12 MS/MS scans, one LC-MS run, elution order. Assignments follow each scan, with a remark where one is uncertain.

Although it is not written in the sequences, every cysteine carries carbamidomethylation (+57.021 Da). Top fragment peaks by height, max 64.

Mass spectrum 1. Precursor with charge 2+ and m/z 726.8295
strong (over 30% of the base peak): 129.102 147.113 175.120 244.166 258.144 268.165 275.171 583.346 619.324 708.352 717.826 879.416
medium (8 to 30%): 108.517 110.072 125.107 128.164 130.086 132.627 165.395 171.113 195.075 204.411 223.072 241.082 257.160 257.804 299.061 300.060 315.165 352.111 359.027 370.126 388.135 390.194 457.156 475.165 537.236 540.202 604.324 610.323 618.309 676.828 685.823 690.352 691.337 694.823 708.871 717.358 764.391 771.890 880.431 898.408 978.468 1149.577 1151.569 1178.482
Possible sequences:
1. (ac)-ESESVDKVM(ox)DQK [fair]
Ions assigned: y1+ 147.113; y2+ 275.171; y3+ 390.194; y4+ 537.236; y6+ 764.391; y7+ 879.416; y8+ 978.468; b3+ 388.135; b4+ 475.165; b10+ 1178.482; y1-H2O+ 129.102; y1-NH3+ 130.086; y2-H2O+ 257.160; y2-NH3+ 258.144; b2-H2O+ 241.082; b3-H2O+ 370.126; b4-H2O+ 457.156; b8-H2O+ 898.408; precursor-CH4SO++ 694.823; precursor-H2O++ 717.826

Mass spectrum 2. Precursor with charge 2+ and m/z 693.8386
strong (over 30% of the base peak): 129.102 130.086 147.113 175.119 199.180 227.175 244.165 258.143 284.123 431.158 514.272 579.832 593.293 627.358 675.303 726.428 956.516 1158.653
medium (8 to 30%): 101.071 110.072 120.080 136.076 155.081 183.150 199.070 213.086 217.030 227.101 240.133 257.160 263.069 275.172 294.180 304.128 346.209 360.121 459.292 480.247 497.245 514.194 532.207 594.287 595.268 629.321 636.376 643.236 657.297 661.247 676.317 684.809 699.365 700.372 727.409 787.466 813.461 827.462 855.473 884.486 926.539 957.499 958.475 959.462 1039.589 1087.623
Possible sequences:
1. (+26)-AGEM(ox)TEVLPNQR [good]
Ions assigned: y1+ 175.119; y4+ 514.272; y5+ 627.358; y6+ 726.428; y7+ 855.473; y8+ 956.516; b2+ 155.081; b3+ 284.123; b4+ 431.158; b5+ 532.207; b6+ 661.247; y4-NH3+ 497.245; b5-H2O+ 514.194; b6-H2O+ 643.236; Q immonium 101.071

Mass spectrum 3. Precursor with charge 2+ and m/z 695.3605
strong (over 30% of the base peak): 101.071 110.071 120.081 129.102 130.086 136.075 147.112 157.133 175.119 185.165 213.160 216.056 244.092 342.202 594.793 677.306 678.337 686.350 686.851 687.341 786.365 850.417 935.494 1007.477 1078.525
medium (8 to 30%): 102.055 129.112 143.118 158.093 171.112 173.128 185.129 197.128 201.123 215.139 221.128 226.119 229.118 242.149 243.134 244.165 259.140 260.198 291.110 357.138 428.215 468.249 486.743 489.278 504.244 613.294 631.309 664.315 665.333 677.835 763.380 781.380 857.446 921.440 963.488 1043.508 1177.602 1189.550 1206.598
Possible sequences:
1. (ac)-RLAPEYEAAATR [good]
Ions assigned: y1+ 175.119; y5+ 489.278; y7+ 781.380; y9+ 1007.477; y9++ 504.244; y10+ 1078.525; b8++ 486.743; b9+ 1043.508; y1-NH3+ 158.093; y2-NH3+ 259.140; y7-H2O+ 763.380; precursor-H2O++ 686.350; precursor-NH3++ 686.851; E immonium 102.055; R immonium 129.112; Y immonium 136.075

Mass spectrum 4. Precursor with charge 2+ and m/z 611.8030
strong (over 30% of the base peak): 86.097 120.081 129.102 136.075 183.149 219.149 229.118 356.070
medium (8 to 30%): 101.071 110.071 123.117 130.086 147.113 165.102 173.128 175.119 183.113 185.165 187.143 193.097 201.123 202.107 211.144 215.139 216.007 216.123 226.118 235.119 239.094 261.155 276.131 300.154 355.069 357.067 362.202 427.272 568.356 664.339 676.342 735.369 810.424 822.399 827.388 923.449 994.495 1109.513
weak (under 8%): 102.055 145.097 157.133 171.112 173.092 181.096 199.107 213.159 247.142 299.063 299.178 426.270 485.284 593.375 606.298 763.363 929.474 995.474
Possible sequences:
1. IDATSAS(fo)MLASK [tentative]
2. IDATSASMLAS(fo)K [tentative]
Ions assigned for the leading candidate: y1+ 147.113; y6+ 664.339; y7+ 735.369; y8+ 822.399; y9+ 923.449; y11+ 1109.513; b2+ 229.118; b3+ 300.154; y1-H2O+ 129.102; y1-NH3+ 130.086; a2+ 201.123; L/I immonium 86.097

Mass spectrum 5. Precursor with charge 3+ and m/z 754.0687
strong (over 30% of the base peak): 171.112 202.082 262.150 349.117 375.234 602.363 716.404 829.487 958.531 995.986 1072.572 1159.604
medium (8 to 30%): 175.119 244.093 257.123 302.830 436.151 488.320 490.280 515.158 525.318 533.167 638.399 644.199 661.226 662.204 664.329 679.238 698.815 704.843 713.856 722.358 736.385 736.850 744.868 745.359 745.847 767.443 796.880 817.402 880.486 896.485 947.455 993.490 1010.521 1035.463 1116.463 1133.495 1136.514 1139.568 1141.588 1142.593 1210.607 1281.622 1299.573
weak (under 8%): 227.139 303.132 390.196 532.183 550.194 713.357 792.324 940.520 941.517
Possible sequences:
1. (ac)-LASQAKPAAVAAENEEIGAHIK [speculative]
Ions assigned: y5+ 525.318; y6+ 638.399; y7+ 767.443; y8+ 896.485; y9+ 1010.521; y10+ 1139.568; y11+ 1210.607; b2+ 227.139; b9+ 880.486; b10++ 490.280; y9-NH3+ 993.490

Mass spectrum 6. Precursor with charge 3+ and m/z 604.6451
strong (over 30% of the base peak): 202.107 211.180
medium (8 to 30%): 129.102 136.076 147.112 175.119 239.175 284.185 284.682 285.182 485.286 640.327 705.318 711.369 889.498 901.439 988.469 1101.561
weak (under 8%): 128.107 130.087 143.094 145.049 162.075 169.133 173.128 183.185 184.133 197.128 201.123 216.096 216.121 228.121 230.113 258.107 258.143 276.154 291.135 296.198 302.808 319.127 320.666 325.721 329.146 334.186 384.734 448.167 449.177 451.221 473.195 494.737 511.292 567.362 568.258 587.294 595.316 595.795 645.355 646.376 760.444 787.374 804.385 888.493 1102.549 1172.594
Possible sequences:
1. (+26)-VLGSQEALSPVHYEEK [good]
Ions assigned: y1+ 147.112; y2+ 276.154; y4+ 568.258; y5+ 705.318; y6+ 804.385; y7+ 901.439; y7++ 451.221; y8+ 988.469; y8++ 494.737; y9+ 1101.561; y10+ 1172.594; y14++ 787.374; b2+ 239.175; b3+ 296.198; b5+ 511.292; b6+ 640.327; b7+ 711.369; y1-H2O+ 129.102; y1-NH3+ 130.087; y2-H2O+ 258.143; a2+ 211.180; int. PV-CO 169.133; int. LS-CO 173.128; int. PV 197.128; int. LS 201.123; int. SQ 216.096; int. QE-CO 230.113; int. QE 258.107; int. QEA 329.146; int. PVH 334.186; Y immonium 136.076

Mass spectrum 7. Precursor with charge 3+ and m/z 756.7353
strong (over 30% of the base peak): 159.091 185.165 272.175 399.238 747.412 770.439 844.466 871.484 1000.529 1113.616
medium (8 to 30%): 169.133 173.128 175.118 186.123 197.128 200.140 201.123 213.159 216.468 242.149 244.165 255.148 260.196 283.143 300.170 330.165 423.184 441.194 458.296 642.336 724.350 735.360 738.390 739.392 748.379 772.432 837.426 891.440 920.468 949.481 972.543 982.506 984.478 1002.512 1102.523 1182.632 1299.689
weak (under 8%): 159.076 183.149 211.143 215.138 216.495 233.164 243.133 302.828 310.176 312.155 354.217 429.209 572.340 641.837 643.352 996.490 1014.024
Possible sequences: no peptide assigned

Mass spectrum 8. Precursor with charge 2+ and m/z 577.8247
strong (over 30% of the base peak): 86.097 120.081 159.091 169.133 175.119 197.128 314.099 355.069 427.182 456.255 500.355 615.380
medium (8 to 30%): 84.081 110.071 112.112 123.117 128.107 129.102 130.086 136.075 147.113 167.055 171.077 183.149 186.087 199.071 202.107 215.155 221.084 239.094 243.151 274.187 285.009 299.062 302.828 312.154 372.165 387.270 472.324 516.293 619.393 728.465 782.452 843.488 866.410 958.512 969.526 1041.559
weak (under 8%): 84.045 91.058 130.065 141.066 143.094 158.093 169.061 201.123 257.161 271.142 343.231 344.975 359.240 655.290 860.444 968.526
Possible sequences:
1. (+26)-LGDDIDLIVR [fair]
Ions assigned: y1+ 175.119; y2+ 274.187; y3+ 387.270; y4+ 500.355; y5+ 615.380; y6+ 728.465; y7+ 843.488; y8+ 958.512; b2+ 197.128; b3+ 312.154; b4+ 427.182; b6+ 655.290; y1-NH3+ 158.093; y2-NH3+ 257.161; a1+ 112.112; a2+ 169.133; L/I immonium 86.097

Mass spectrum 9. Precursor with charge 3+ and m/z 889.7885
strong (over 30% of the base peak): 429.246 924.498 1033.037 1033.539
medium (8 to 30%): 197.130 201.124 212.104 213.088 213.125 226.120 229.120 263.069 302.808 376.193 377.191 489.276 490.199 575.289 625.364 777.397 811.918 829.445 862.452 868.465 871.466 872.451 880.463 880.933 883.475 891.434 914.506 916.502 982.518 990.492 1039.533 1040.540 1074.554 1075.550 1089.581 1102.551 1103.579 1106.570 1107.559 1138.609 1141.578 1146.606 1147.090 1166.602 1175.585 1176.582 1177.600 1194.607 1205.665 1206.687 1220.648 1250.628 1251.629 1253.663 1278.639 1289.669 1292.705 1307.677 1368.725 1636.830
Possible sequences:
1. IDM(ox)NLTDLLGELQRDPW(ox)PVPQGK [fair]
2. IDM(ox)NLTDLLGELQRDP(ox)WPVPQGK [speculative]
Ions assigned for the leading candidate: y4+ 429.246; y6+ 625.364; y8+ 924.498; y9+ 1039.533; y14++ 811.918; y15++ 868.465; y17++ 982.518; y18++ 1033.037; y19++ 1089.581; y20++ 1146.606; b2+ 229.120; b4+ 490.199; b10+ 1102.551; y10-H2O+ 1177.600; y16-NH3++ 916.502; a2+ 201.124; a10+ 1074.554; y18++ iso1 1033.539; a10+ iso1 1075.550

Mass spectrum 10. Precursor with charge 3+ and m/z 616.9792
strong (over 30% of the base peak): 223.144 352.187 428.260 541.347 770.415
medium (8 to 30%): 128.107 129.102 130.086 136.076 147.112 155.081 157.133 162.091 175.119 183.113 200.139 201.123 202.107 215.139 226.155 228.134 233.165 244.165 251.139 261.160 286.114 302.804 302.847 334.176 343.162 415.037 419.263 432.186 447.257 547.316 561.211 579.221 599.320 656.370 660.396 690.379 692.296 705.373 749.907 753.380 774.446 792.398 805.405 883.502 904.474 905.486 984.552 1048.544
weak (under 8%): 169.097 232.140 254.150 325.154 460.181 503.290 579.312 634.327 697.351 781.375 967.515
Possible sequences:
1. (ac)-NFQM(ox)IPGVVDGEFLPK [good]
Ions assigned: y1+ 147.112; y2+ 244.165; y6+ 690.379; y7+ 805.405; y8+ 904.474; y11++ 579.312; b3+ 432.186; b4+ 579.221; y1-H2O+ 129.102; y1-NH3+ 130.086; y2-H2O+ 226.155; b2-H2O+ 286.114; b4-H2O+ 561.211

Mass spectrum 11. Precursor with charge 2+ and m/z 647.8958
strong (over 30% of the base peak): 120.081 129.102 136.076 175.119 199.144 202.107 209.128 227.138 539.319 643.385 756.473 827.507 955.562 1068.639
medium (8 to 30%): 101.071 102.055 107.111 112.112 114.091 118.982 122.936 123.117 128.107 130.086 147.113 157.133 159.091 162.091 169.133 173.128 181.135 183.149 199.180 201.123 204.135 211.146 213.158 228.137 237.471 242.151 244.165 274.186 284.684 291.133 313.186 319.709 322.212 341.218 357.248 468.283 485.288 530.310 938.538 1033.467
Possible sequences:
1. (+26)-ISLQAIQQLVR [good]
Ions assigned: y1+ 175.119; y2+ 274.186; y5+ 643.385; y6+ 756.473; y7+ 827.507; y8+ 955.562; y9+ 1068.639; b2+ 227.138; b4+ 468.283; b5+ 539.319; y8-NH3+ 938.538; b2-H2O+ 209.128; b3-H2O+ 322.212; a1+ 112.112; a2+ 199.144; int. SL-CO 173.128; int. SL 201.123; int. LV 213.158; int. LQ 242.151; int. LQA 313.186; int. QLV 341.218; Q immonium 101.071

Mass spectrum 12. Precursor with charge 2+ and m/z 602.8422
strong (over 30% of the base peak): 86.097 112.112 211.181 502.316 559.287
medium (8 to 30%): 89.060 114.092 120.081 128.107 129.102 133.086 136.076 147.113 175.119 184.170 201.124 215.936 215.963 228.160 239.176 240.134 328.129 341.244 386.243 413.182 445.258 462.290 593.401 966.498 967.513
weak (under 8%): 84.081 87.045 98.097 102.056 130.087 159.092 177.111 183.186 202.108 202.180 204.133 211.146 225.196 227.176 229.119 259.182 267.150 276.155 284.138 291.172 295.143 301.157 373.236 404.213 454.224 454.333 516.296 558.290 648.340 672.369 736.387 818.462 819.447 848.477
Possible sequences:
1. (+26)-VIFFLPWEK [good]
Ions assigned: y1+ 147.113; y2+ 276.155; y4+ 559.287; y5+ 672.369; y6+ 819.447; y7+ 966.498; b2+ 239.176; b3+ 386.243; y1-H2O+ 129.102; y1-NH3+ 130.087; a1+ 98.097; a2+ 211.181; int. PWE 413.182; K-NH3 immonium 84.081; L/I immonium 86.097; E immonium 102.056; F immonium 120.081; W immonium 159.092

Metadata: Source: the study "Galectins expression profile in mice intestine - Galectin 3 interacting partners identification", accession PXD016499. organism=Mus musculus. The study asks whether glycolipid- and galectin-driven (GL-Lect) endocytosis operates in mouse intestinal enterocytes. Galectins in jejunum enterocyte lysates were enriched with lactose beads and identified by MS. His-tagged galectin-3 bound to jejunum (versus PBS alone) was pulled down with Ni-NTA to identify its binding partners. The sample: strain: C57BL/6; material: jejunum enterocytes. Digestion was done with trypsin. The spectra were recorded with HCD fragmentation.